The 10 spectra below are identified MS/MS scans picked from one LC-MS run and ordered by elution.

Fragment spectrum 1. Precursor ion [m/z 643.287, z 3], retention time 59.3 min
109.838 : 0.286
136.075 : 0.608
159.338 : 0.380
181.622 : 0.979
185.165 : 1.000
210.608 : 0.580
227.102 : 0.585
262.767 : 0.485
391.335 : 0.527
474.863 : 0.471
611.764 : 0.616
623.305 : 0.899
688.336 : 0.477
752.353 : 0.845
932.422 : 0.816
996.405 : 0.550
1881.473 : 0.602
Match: VLGEGYSPEDEEDM(ox)TIK
How sure: 90%
Order not shown by the fragments: V1-S7, P8-E9, D10-E11, D13-K17
Interpreted peaks:
m/z 136.075: imm(Y)
m/z 185.165: a2+
m/z 227.102: internal PE
m/z 611.764: y10++
m/z 623.305: y5+
m/z 688.336: b7-H2O+
m/z 752.353: y6+
m/z 932.422: b9+
m/z 996.405: y8+

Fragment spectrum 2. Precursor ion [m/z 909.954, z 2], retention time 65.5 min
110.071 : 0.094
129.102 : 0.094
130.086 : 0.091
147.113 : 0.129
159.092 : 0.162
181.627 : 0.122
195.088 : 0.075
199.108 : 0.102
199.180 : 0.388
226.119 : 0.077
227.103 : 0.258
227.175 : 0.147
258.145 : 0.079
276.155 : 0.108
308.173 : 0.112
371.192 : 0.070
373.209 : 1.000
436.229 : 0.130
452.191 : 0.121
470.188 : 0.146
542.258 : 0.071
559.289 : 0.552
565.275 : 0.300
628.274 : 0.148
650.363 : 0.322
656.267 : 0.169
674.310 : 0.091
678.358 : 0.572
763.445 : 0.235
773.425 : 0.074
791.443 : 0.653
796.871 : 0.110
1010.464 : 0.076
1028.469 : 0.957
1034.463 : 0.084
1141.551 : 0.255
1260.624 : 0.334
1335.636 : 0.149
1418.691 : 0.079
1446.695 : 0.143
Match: LIEGAGHLPQEDWPEK
How sure: 99%
Order not shown by the fragments: E3-A5, G6-H7, P9-E11
Interpreted peaks:
m/z 110.071: imm(H)
m/z 129.102: y1-H2O+
m/z 130.086: y1-NH3+
m/z 147.113: y1+
m/z 159.092: imm(W)
m/z 195.088: internal GH
m/z 199.108: internal PE-CO
m/z 199.180: a2+
m/z 226.119: internal PQ
m/z 227.103: internal PE
m/z 227.175: b2+
m/z 258.145: y2-H2O+
m/z 276.155: y2+
m/z 308.173: internal GHL
m/z 371.192: internal IEGA
m/z 373.209: y3+
m/z 470.188: internal PQED
m/z 542.258: y4-NH3+
m/z 559.289: y4+
m/z 650.363: a7+
m/z 656.267: internal PQEDW
m/z 674.310: y5+
m/z 678.358: b7+
m/z 763.445: a8+
m/z 773.425: b8-H2O+
m/z 791.443: b8+
m/z 796.871: y14++
m/z 1010.464: y8-H2O+
m/z 1028.469: y8+
m/z 1141.551: y9+
m/z 1260.624: b12+
m/z 1335.636: y11+
m/z 1446.695: b13+

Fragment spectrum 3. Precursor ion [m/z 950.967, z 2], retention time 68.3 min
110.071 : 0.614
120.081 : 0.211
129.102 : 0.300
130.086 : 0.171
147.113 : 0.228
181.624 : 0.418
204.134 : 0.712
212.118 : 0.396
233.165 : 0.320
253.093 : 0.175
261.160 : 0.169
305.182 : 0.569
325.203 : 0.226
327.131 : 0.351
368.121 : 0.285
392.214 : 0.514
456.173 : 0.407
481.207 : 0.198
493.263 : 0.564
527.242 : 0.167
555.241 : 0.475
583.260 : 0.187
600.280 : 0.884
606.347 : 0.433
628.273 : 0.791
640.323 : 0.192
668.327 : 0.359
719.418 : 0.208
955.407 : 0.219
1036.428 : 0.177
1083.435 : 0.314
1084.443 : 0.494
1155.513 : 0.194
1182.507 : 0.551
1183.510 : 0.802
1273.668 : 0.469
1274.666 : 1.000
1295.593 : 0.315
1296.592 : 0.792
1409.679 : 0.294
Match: FLDDHPGGDEVILTSTGK
How sure: 99%
Order not shown by the fragments: F1-L2, D3-H5, P6-E10
Interpreted peaks:
m/z 110.071: imm(H)
m/z 120.081: imm(F)
m/z 129.102: y1-H2O+
m/z 130.086: y1-NH3+
m/z 147.113: y1+
m/z 204.134: y2+
m/z 233.165: a2+
m/z 253.093: internal DH
m/z 261.160: b2+
m/z 305.182: y3+
m/z 327.131: internal PGGD
m/z 368.121: internal DDH
m/z 392.214: y4+
m/z 456.173: internal PGGDE
m/z 481.207: internal LDDH
m/z 493.263: y5+
m/z 555.241: internal PGGDEV
m/z 600.280: a5+
m/z 606.347: y6+
m/z 628.273: b5+
m/z 1083.435: b10+
m/z 1182.507: b11+
m/z 1183.510: b11+ isotope
m/z 1273.668: y13+
m/z 1295.593: b12+

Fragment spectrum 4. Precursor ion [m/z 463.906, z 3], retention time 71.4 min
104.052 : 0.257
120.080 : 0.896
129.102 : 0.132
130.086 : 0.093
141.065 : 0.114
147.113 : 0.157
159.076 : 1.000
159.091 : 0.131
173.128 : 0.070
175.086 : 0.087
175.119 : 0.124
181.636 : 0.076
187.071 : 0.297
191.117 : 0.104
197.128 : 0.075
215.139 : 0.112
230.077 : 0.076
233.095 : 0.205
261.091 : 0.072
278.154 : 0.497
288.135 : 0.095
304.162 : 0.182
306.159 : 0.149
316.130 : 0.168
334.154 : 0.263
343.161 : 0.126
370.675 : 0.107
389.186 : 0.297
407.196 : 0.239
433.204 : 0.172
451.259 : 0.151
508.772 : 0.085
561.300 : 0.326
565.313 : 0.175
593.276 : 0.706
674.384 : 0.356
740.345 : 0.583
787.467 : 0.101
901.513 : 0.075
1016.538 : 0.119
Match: MELDNLLKEER
How sure: 99%
Order not shown by the fragments: M1-E2
Interpreted peaks:
m/z 104.052: imm(M)
m/z 175.119: y1+
m/z 233.095: a2+
m/z 261.091: b2+
m/z 304.162: y2+
m/z 343.161: internal LDN
m/z 433.204: y3+
m/z 451.259: y7++
m/z 508.772: y8++
m/z 561.300: y4+
m/z 565.313: y9++
m/z 674.384: y5+
m/z 787.467: y6+
m/z 901.513: y7+
m/z 1016.538: y8+

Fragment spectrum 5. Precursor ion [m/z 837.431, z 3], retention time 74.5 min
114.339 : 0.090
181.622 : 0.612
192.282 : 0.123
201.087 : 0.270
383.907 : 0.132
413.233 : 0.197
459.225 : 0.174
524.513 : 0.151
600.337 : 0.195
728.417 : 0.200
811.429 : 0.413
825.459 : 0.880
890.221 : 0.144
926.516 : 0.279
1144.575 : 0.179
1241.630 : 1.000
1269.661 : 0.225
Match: KEIQTPNPM(ox)LTPSMTPGGAGLTPR
How sure: 90%
Order not shown by the fragments: K1-T5, P6-N7, P8-T11, S13-M14, G17-R24
Interpreted peaks:
m/z 413.233: y9++
m/z 459.225: internal PM(ox)LT
m/z 600.337: b5+
m/z 728.417: y8+
m/z 811.429: b7+
m/z 825.459: y9+
m/z 926.516: y10+
m/z 1144.575: y12+
m/z 1241.630: y13+
m/z 1269.661: b11+

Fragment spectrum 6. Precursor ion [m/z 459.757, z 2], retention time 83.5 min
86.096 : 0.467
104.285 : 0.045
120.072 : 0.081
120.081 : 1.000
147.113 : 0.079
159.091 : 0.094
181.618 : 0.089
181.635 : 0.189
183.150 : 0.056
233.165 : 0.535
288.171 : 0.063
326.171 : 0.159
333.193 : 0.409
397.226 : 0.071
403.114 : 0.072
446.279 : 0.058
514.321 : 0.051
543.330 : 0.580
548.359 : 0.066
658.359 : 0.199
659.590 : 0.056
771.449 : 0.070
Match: FIDPLWK
How sure: 99%
Order not shown by the fragments: none
Interpreted peaks:
m/z 86.096: imm(L/I)
m/z 120.081: imm(F)
m/z 147.113: y1+
m/z 159.091: imm(W)
m/z 233.165: a2+
m/z 326.171: internal IDP
m/z 333.193: y2+
m/z 397.226: internal PLW
m/z 446.279: y3+
m/z 543.330: y4+
m/z 658.359: y5+
m/z 771.449: y6+

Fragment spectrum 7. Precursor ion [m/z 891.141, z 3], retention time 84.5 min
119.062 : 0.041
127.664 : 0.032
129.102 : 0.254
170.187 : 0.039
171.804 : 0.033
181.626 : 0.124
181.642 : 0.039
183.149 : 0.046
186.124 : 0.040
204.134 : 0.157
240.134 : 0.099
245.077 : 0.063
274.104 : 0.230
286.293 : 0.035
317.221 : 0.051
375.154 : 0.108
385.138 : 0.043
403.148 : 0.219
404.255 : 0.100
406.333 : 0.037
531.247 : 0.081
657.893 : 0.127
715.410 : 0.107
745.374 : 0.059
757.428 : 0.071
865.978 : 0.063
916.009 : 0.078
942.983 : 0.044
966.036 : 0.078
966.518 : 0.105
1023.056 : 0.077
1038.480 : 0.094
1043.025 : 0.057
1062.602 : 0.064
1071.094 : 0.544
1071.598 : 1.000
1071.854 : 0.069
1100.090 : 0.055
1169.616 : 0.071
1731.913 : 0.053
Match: TGDEKPITVSVDDGIRPTTTLASLGK
How sure: 90%
Order not shown by the fragments: T1-D3, P6-I7, T8-V9, S10-D12, G14-A22, G25-K26
Interpreted peaks:
m/z 129.102: y1-H2O+
m/z 186.124: y2-H2O+
m/z 204.134: y2+
m/z 274.104: b3+
m/z 317.221: y3+
m/z 375.154: a4+
m/z 385.138: b4-H2O+
m/z 403.148: b4+
m/z 404.255: y4+
m/z 531.247: b5+
m/z 657.893: y13++
m/z 715.410: y14++
m/z 865.978: y17++
m/z 966.036: y19++
m/z 1062.602: y21-NH3++
m/z 1071.094: y21++
m/z 1071.598: y21++ isotope
m/z 1169.616: b23-NH3++

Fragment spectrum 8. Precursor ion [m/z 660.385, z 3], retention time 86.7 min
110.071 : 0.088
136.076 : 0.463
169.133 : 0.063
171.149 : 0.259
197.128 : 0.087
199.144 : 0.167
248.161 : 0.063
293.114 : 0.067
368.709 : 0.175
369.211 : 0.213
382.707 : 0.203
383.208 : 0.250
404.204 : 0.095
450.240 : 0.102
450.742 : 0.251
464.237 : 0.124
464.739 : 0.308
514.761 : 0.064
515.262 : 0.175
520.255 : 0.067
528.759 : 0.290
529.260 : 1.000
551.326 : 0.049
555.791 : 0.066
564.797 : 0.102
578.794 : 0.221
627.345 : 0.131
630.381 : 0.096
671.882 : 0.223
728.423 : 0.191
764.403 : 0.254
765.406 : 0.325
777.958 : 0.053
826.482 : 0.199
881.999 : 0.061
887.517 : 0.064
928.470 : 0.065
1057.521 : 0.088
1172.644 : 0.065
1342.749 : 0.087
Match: VVEPVIGLDGIEKPSVVTK
How sure: 99%
Order not shown by the fragments: G7-L8, D9-I11, E12-K13, P14-V17, T18-K19
Interpreted peaks:
m/z 171.149: a2+
m/z 199.144: b2+
m/z 248.161: y2+
m/z 551.326: y16+++
m/z 630.381: y6+
m/z 671.882: y13++
m/z 728.423: y14++
m/z 777.958: y15++
m/z 826.482: y16++
m/z 881.999: y17-H2O++
m/z 887.517: y8+
m/z 1172.644: y11+
m/z 1342.749: y13+

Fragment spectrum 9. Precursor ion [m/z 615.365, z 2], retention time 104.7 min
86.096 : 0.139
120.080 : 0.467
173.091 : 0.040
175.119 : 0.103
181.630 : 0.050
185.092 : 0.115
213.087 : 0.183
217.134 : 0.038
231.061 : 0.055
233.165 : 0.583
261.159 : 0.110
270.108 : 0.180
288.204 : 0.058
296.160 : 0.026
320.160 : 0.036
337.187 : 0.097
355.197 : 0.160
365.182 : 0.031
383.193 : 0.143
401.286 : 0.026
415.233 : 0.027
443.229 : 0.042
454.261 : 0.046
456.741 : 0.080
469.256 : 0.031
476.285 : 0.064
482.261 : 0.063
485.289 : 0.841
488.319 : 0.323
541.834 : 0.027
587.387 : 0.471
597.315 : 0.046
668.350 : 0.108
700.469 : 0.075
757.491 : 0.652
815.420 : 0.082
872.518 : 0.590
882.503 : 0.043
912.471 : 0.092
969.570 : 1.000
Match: FLPDGLVSIIR
How sure: 99%
Order not shown by the fragments: none
Interpreted peaks:
m/z 86.096: imm(L/I)
m/z 120.080: imm(F)
m/z 175.119: y1+
m/z 185.092: internal PD-CO
m/z 213.087: internal PD
m/z 233.165: a2+
m/z 261.159: b2+
m/z 270.108: internal PDG
m/z 288.204: y2+
m/z 383.193: internal LPDG
m/z 401.286: y3+
m/z 476.285: y9-H2O++
m/z 482.261: internal PDGLV
m/z 485.289: y9++
m/z 488.319: y4+
m/z 541.834: y10++
m/z 587.387: y5+
m/z 700.469: y6+
m/z 757.491: y7+
m/z 872.518: y8+
m/z 969.570: y9+

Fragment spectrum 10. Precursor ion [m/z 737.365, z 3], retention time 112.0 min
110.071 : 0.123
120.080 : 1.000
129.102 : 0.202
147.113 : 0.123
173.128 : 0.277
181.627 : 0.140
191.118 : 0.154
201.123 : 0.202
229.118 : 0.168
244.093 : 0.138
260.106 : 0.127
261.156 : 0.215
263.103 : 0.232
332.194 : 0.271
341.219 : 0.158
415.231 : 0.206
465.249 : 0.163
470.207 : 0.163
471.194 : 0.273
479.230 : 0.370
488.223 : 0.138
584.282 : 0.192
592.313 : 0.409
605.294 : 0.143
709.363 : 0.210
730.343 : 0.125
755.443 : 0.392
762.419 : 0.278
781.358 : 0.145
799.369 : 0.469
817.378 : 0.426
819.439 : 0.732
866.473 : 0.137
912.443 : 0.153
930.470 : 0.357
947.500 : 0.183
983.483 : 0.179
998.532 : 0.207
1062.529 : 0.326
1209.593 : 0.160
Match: QMLDLESLAFDQGGLLM(ox)ANK
How sure: 99%
Order not shown by the fragments: Q1-M2, L3-D4, L5-E6, G14-L15
Interpreted peaks:
m/z 120.080: imm(F)
m/z 129.102: y1-H2O+
m/z 147.113: y1+
m/z 173.128: internal SL-CO
m/z 201.123: internal SL
m/z 229.118: internal LD
m/z 244.093: internal DQ
m/z 260.106: b2+
m/z 261.156: y2+
m/z 263.103: internal FD
m/z 332.194: y3+
m/z 341.219: internal GGLL
m/z 415.231: y4-CH4SO+
m/z 470.207: b4-H2O+
m/z 471.194: b4-NH3+
m/z 479.230: y4+
m/z 488.223: b4+
m/z 584.282: b5-NH3+
m/z 592.313: y5+
m/z 605.294: y11++
m/z 730.343: b6+
m/z 755.443: y8-CH4SO+
m/z 762.419: y7+
m/z 799.369: b7-H2O+
m/z 817.378: b7+
m/z 819.439: y8+
m/z 912.443: b8-H2O+
m/z 930.470: b8+
m/z 947.500: y9+
m/z 983.483: b9-H2O+
m/z 998.532: y10-CH4SO+
m/z 1062.529: y10+
m/z 1209.593: y11+

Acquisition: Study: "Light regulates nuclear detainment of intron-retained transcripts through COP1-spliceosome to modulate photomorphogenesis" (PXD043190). Source organism: Arabidopsis thaliana. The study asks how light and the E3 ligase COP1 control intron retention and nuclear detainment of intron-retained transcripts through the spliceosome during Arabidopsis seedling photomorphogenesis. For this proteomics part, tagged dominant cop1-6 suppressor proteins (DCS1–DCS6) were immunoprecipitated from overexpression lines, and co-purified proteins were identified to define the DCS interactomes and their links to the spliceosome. Conditions of this sample: genotype: DCS3 overexpression (HA tag); treatment: immunoprecipitation bait DCS3 (HA tag). Protein digestion was performed with trypsin. The spectra come from Orbitrap Fusion, and fragmentation was by HCD.